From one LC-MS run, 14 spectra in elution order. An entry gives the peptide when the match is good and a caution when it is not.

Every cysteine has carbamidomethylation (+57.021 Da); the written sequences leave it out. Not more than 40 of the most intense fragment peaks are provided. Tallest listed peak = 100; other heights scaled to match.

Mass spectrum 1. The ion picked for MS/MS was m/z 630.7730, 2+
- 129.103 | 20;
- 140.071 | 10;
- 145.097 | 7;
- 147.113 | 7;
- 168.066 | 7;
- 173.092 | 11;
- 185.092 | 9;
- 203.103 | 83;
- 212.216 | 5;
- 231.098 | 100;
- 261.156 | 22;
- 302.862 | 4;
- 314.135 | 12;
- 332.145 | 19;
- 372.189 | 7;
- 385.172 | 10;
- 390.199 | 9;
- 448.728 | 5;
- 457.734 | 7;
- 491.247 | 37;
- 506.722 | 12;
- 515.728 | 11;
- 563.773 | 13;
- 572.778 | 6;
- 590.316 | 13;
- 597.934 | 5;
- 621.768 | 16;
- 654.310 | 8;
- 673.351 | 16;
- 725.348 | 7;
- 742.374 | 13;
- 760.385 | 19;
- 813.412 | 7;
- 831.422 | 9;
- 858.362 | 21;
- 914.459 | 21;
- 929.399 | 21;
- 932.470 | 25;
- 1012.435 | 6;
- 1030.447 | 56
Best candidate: TETAST[Phospho]VTENK, likely, 70% / TETAS[Phospho]TVTENK, long shot, 25%
Fragment annotation (best match): 129.10 (y1-H2O), 145.10 (TA-CO internal), 147.11 (y1), 173.09 (TA internal), 203.10 (a2), 231.10 (b2), 261.16 (y2), 314.14 (b3-H2O), 332.15 (b3), 372.19 (y3-H2O), 385.17 (b4-H2O), 390.20 (y3), 491.25 (y4), 506.72 (y9-H2O^2), 515.73 (y9^2), 590.32 (y5), 621.77 (p-H2O^2), 673.35 (y6-H3PO4), 760.39 (y7-H3PO4), 831.42 (y8-H3PO4), 858.36 (y7), 929.40 (y8), 932.47 (y9-H3PO4), 1012.44 (y9-H2O), 1030.45 (y9)

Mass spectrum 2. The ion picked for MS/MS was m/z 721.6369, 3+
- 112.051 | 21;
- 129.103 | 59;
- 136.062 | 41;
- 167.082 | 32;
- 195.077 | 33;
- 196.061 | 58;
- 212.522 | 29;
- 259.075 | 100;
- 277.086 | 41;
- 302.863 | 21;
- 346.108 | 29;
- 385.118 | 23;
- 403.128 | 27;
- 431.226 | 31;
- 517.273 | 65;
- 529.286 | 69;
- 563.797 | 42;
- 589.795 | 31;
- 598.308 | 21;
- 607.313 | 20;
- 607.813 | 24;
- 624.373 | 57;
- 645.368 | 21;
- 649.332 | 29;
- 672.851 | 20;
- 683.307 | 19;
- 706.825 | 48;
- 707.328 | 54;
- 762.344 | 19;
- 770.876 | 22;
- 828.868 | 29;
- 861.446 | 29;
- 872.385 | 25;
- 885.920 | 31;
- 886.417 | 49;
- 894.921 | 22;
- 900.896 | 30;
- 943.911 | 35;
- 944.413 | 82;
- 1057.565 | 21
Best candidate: EM[Oxidation]SGSNETSS[Phospho]PVSEKPSASR, very likely, 85% / other, long shot, 15%
Fragment annotation: 259.08 (b2-H2O), 277.09 (b2), 346.11 (b3-H2O), 403.13 (b4-H2O), 431.23 (y8^2), 517.27 (y5), 529.29 (y10^2), 563.80 (y11-H3PO4^2), 607.31 (y12-H3PO4^2), 607.81 (y12-H3PO4^2 M+1), 645.37 (y6), 706.83 (y13^2), 707.33 (y13^2 M+1), 762.34 (y14-H2O^2), 861.45 (y8), 894.92 (y18-H3PO4^2), 943.91 (y18^2), 1057.57 (y10)

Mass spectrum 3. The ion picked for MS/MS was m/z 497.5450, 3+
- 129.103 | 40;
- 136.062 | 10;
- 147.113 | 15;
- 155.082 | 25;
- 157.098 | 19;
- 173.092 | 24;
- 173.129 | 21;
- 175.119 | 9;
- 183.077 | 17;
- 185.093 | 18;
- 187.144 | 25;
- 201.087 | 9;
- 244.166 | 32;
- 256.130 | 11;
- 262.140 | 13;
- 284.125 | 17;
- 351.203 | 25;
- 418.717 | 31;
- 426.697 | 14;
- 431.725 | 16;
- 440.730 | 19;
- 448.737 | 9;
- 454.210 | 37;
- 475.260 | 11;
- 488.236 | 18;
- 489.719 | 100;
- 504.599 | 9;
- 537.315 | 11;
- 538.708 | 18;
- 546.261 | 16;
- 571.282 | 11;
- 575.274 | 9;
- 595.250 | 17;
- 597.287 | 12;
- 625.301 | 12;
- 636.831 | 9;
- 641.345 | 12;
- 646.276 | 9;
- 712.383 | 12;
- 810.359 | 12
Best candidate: EATLGS[Phospho]PKDTS[Phospho]PK, very likely, 90% / EATLGS[Phospho]PKDT[Phospho]SPK, long shot, 10%
Fragment annotation (best match): 129.10 (y1-H2O), 147.11 (y1), 157.10 (y3-H3PO4^2), 173.09 (a2), 183.08 (b2-H2O), 201.09 (b2), 244.17 (y2), 284.13 (b3-H2O), 426.70 (y7^2), 489.72 (y9-H3PO4^2), 538.71 (y9^2), 546.26 (y10-H3PO4^2), 595.25 (y10^2)

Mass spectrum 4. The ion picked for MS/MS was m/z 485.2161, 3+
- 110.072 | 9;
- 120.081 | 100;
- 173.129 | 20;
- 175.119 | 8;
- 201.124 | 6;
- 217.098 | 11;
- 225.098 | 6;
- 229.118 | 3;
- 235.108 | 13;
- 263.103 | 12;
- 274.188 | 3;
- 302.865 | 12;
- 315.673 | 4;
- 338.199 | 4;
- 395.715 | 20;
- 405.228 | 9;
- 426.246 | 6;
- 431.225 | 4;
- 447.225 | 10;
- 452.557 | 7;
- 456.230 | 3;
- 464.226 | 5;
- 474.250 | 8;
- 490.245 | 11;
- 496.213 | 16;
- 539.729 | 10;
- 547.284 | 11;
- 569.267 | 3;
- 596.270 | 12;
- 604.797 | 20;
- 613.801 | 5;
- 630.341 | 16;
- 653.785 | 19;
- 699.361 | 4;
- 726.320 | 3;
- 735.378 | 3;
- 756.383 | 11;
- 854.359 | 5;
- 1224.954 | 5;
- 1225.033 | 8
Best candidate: FDLSHGS[Phospho]PQMVR, near certain, 99%
Fragment annotation: 110.07 (immonium H), 120.08 (immonium F), 173.13 (LS-CO internal), 175.12 (y1), 201.12 (LS internal), 225.10 (SH internal), 229.12 (DL internal), 235.11 (a2), 263.10 (b2), 274.19 (y2), 315.67 (y5^2), 405.23 (y3), 447.23 (y8-H3PO4^2), 452.56 (p-H3PO4^3), 456.23 (PQMV internal), 496.21 (y8^2), 539.73 (y9^2), 547.28 (y10-H3PO4^2), 596.27 (y10^2), 604.80 (y11-H3PO4^2), 630.34 (y5), 653.79 (y11^2), 699.36 (y6-H3PO4), 726.32 (b7-H3PO4), 756.38 (y7-H3PO4), 854.36 (y7)

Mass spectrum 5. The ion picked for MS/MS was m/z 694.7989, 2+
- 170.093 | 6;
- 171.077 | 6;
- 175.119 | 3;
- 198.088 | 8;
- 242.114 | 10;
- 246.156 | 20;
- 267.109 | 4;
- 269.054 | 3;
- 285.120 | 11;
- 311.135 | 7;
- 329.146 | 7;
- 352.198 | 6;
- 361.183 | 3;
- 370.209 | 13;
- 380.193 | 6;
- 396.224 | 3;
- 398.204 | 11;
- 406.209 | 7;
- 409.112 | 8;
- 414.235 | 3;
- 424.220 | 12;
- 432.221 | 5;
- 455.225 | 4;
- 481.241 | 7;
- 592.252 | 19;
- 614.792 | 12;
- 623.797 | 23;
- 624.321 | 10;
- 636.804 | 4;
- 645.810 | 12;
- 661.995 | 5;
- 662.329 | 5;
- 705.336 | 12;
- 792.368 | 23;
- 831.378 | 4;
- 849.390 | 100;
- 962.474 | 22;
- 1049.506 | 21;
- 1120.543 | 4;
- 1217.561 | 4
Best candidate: TS[Phospho]ASIGSLCADAR, likely, 75% / T[Phospho]SASIGSLCADAR, long shot, 20%
Fragment annotation (best match): 171.08 (b2-H3PO4), 175.12 (y1), 242.11 (b3-H3PO4), 246.16 (y2), 269.05 (b2), 329.15 (b4-H3PO4), 361.18 (y3), 409.11 (b4-H2O), 432.22 (y4), 592.25 (y5), 645.81 (p-H3PO4^2), 705.34 (y6), 792.37 (y7), 831.38 (y8-H2O), 849.39 (y8), 962.47 (y9), 1049.51 (y10), 1120.54 (y11)

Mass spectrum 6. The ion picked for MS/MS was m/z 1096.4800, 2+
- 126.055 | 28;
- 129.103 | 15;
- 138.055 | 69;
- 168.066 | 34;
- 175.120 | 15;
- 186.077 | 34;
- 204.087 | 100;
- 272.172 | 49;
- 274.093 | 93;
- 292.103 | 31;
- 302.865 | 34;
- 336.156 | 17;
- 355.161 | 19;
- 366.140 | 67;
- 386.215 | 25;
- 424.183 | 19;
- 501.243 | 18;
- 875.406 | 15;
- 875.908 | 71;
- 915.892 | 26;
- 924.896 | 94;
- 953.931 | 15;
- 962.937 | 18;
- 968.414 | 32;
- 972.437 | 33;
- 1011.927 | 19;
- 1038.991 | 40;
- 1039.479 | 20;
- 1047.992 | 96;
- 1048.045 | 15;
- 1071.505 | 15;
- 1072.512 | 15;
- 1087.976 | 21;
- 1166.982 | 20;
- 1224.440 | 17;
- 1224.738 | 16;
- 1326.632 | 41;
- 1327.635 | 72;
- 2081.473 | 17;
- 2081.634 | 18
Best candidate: GLSSPEQS[Phospho]PGTVEENVDNPR, very likely, 85% / other, long shot, 15%
Fragment annotation: 175.12 (y1), 272.17 (y2), 386.22 (y3), 501.24 (y4), 875.41 (y16-H3PO4^2), 915.89 (y16-NH3^2), 972.44 (y8), 1071.51 (y9), 1072.51 (y9 M+1), 1087.98 (p-NH3^2), 1326.63 (y12)

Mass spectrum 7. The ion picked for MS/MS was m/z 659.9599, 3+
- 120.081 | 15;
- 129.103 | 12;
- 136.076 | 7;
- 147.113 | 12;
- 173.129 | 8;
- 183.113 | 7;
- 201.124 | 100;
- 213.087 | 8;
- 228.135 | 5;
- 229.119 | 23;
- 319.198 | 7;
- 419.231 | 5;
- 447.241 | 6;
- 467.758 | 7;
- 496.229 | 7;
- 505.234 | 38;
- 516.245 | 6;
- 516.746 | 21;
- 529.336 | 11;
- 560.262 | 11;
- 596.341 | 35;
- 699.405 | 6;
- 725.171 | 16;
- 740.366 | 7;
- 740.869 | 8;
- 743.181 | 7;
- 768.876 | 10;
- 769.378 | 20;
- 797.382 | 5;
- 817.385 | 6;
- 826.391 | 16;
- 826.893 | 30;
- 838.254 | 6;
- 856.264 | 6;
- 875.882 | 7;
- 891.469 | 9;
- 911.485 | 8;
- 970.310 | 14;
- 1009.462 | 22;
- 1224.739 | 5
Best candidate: DLDGS[Phospho]YDQLTGHPPGPTK, very likely, 85% / other, long shot, 15%
Fragment annotation: 129.10 (y1-H2O), 136.08 (immonium Y), 147.11 (y1), 201.12 (a2), 229.12 (b2), 596.34 (y6), 740.37 (y14-H3PO4^2), 740.87 (y14-H3PO4^2 M+1), 768.88 (y15-H3PO4^2), 826.39 (y16-H3PO4^2), 826.89 (y16-H3PO4^2 M+1), 891.47 (y9)

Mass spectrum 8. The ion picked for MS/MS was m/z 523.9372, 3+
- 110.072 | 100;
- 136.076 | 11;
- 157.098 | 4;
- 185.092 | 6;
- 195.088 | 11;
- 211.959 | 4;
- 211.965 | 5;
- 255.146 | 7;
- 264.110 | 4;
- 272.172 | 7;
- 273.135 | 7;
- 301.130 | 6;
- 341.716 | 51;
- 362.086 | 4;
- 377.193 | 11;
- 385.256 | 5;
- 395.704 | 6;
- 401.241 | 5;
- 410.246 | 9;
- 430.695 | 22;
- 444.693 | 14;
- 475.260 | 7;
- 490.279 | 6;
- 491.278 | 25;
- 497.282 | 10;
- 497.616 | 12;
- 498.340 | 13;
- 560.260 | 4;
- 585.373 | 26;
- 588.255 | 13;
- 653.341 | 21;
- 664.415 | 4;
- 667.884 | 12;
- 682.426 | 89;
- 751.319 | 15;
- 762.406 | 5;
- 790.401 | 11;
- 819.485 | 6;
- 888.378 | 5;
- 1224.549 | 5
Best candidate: HGS[Phospho]IIYHPSLLPR, very likely, 85% / HGS[Phospho]IIYHPSILPR, long shot, 10%
Fragment annotation (best match): 110.07 (immonium H), 136.08 (immonium Y), 157.10 (PS-CO internal), 185.09 (PS internal), 195.09 (b2), 255.15 (y2-NH3), 264.11 (b3-H3PO4), 272.17 (y2), 273.14 (YH-CO internal), 301.13 (YH internal), 341.72 (y6^2), 362.09 (b3), 377.19 (b4-H3PO4), 385.26 (y3), 395.70 (b7-H3PO4^2), 401.24 (y7-H2O^2), 410.25 (y7^2), 444.69 (b7^2), 490.28 (b5-H3PO4), 491.28 (p-H3PO4^3), 498.34 (y4), 560.26 (a5), 585.37 (y5), 588.26 (b5), 653.34 (b6-H3PO4), 664.42 (y6-H2O), 667.88 (y12-H3PO4^2), 682.43 (y6), 751.32 (b6), 790.40 (b7-H3PO4), 819.49 (y7), 888.38 (b7)

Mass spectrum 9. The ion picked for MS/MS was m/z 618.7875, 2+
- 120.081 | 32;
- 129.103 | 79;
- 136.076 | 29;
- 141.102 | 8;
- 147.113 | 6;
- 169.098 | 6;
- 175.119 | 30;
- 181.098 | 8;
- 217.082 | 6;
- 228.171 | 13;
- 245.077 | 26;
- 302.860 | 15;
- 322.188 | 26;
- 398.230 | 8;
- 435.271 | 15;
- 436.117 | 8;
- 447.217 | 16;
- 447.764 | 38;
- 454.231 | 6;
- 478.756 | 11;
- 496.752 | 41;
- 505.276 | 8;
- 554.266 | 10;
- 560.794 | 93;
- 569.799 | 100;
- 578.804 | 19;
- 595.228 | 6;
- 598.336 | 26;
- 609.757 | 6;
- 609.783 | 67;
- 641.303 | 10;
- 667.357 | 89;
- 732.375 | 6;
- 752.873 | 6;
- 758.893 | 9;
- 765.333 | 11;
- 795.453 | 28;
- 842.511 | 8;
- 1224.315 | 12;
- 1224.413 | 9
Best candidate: EDVKS[Phospho]YLFR, near certain, 99%
Fragment annotation: 120.08 (immonium F), 136.08 (immonium Y), 175.12 (y1), 217.08 (a2), 228.17 (VK internal), 245.08 (b2), 322.19 (y2), 398.23 (y6-H3PO4^2), 435.27 (y3), 447.22 (y6^2), 447.76 (y7-H3PO4^2), 454.23 (b4-H2O), 496.75 (y7^2), 505.28 (y8-H3PO4^2), 554.27 (y8^2), 569.80 (p-H3PO4^2), 598.34 (y4), 609.78 (p-H2O^2), 667.36 (y5-H3PO4), 765.33 (y5), 795.45 (y6-H3PO4)

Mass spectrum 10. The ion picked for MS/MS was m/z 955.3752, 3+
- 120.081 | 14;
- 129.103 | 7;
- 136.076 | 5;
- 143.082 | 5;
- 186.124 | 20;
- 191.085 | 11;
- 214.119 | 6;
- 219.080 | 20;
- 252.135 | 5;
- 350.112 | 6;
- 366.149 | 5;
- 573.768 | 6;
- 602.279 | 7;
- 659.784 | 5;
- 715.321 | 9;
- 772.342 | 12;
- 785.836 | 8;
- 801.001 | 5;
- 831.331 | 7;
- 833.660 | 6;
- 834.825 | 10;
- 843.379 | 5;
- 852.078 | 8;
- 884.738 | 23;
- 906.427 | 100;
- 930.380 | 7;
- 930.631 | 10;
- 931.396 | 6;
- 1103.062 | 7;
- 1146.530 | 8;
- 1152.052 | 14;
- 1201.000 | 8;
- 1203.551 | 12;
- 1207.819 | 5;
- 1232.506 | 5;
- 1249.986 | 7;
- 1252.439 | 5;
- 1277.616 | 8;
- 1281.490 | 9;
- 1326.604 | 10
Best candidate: SMFPSCEGTAQPLDNS[Phospho]MGDSDCLHK, toss-up, 55% / SMFPSCEGTAQPLDNSMGDS[Phospho]DCLHK, long shot, 5% / other, toss-up, 40%
Fragment annotation (best match): 120.08 (immonium F), 129.10 (y1-H2O), 191.09 (a2), 219.08 (b2), 366.15 (b3), 785.84 (y14-H3PO4^2), 833.66 (y22^3), 834.83 (y14^2), 931.40 (y8), 1201.00 (y22-H3PO4^2), 1249.99 (y22^2)

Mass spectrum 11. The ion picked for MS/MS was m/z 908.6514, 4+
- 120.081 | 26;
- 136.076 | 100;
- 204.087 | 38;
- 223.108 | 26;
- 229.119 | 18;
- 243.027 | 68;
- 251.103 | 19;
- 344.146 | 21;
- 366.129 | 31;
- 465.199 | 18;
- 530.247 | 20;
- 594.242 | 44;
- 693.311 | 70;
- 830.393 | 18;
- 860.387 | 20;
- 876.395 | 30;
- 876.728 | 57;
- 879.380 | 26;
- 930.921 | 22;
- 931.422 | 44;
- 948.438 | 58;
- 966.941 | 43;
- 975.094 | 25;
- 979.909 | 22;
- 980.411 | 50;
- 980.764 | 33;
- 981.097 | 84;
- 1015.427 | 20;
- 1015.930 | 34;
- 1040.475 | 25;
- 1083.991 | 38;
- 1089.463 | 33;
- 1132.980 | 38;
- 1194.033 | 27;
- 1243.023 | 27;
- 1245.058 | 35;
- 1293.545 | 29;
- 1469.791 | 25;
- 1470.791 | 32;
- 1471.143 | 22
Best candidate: YSDVEVPASVTGYSFASDGDSGTCS[Phospho]PLRHSFQK, long shot, 30% / YSDVEVPASVTGYSFAS[Phospho]DGDSGTCSPLRHSFQK, long shot, 20% / YSDVEVPASVTGYSFASDGDS[Phospho]GTCSPLRHSFQK, long shot, 15% / YSDVEVPASVTGYSFASDGDSGTCSPLRHS[Phospho]FQK, long shot, 15% / other, long shot, 20%
Fragment annotation (best match): 120.08 (immonium F), 136.08 (immonium Y), 223.11 (a2), 251.10 (b2), 344.15 (DVE internal), 366.13 (b3), 465.20 (b4), 594.24 (b5), 693.31 (b6), 930.92 (y17-H3PO4^2), 931.42 (y17-H3PO4^2 M+1), 948.44 (b9), 979.91 (y17^2), 980.41 (y17^2 M+1), 1015.43 (y18^2), 1015.93 (y18^2 M+1)

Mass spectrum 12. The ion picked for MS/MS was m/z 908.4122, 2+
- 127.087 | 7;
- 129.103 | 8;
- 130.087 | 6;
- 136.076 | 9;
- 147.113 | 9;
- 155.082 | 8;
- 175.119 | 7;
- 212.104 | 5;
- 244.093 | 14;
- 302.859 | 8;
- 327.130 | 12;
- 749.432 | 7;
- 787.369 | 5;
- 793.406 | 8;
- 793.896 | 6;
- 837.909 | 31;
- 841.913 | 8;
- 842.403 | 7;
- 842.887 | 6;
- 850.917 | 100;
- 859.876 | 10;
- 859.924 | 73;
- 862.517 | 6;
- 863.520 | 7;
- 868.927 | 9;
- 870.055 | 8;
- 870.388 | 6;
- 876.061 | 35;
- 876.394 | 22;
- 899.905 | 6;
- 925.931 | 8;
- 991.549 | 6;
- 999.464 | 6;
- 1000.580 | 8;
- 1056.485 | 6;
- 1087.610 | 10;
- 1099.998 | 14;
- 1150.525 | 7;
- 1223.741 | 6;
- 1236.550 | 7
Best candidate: DQSTSMS[Phospho]HINLLFSR, toss-up, 50% / DQSTS[Phospho]MSHINLLFSR, long shot, 20% / DQS[Phospho]TSMSHINLLFSR, long shot, 10% / DQST[Phospho]SMSHINLLFSR, long shot, 10%
Fragment annotation (best match): 175.12 (y1), 244.09 (b2), 749.43 (y6), 862.52 (y7), 899.91 (p-NH3^2)

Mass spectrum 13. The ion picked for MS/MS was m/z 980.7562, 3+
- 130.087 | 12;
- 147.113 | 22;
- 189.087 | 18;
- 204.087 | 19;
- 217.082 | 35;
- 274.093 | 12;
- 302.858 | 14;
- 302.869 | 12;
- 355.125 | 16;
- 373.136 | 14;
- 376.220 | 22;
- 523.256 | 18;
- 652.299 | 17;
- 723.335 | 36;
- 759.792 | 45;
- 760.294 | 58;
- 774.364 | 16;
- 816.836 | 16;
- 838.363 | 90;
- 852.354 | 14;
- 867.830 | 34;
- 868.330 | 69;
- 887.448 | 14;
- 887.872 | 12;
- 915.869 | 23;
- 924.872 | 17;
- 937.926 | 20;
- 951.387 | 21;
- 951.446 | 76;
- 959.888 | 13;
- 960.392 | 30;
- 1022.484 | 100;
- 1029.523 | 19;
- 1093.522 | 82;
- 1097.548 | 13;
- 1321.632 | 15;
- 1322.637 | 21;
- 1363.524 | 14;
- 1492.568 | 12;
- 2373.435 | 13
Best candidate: SEPSS[Phospho]PDHGSSTIEQDLAALDAEM[Oxidation]TQK, toss-up, 50% / SEPS[Phospho]SPDHGSSTIEQDLAALDAEM[Oxidation]TQK, long shot, 10% / SEPSSPDHGS[Phospho]STIEQDLAALDAEM[Oxidation]TQK, long shot, 10% / SEPSSPDHGSS[Phospho]TIEQDLAALDAEM[Oxidation]TQK, long shot, 10% / other, long shot, 20%
Fragment annotation (best match): 130.09 (y1-NH3), 147.11 (y1), 189.09 (a2), 217.08 (b2), 355.13 (EQD-H2O internal), 373.14 (EQD internal), 376.22 (y3), 523.26 (y4), 652.30 (y5), 723.34 (y6), 774.36 (y7-CH4SO), 838.36 (y7), 867.83 (b16^2), 868.33 (b16^2 M+1), 887.45 (y8-CH4SO), 951.45 (y8), 959.89 (b18^2), 1022.48 (y9), 1029.52 (y10-CH4SO), 1093.52 (y10), 1321.63 (y12), 1322.64 (y12 M+1)

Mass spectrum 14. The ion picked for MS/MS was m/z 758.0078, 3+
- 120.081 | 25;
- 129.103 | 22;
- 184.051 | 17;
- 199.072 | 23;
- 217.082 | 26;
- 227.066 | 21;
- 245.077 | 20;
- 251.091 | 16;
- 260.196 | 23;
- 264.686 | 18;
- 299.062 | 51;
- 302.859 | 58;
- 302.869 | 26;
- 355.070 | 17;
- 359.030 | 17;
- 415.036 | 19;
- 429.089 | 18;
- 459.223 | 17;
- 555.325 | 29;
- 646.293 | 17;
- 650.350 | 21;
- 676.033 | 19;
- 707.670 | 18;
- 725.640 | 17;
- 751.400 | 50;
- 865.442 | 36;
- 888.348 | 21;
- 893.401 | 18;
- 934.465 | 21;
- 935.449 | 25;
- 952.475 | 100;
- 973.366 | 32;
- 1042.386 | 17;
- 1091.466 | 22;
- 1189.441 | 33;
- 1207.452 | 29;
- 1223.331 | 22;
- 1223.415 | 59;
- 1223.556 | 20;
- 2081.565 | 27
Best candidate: EDIS[Phospho]DHTLSELSNTQDFLK, likely, 75% / EDISDHT[Phospho]LSELSNTQDFLK, long shot, 15% / other, long shot, 10%
Fragment annotation (best match): 120.08 (immonium F), 129.10 (y1-H2O), 217.08 (a2), 227.07 (b2-H2O), 245.08 (b2), 260.20 (y2), 650.35 (y5), 751.40 (y6), 865.44 (y7), 893.40 (b8-H3PO4), 934.47 (y8-H2O), 935.45 (y8-NH3), 952.48 (y8), 973.37 (b8-H2O), 1189.44 (b10-H2O), 1207.45 (b10)

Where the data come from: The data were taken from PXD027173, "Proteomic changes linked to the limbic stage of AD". Species sampled: Homo sapiens. Experimental condition: material: brain tissue, entorhinal cortex; clinical group: Alzheimer's disease (Braak stage III-IV); extract: Fe(III)-IMAC phosphopeptide enrichment. The protease used was trypsin. The spectra come from Q Exactive HF, and fragmentation was by HCD.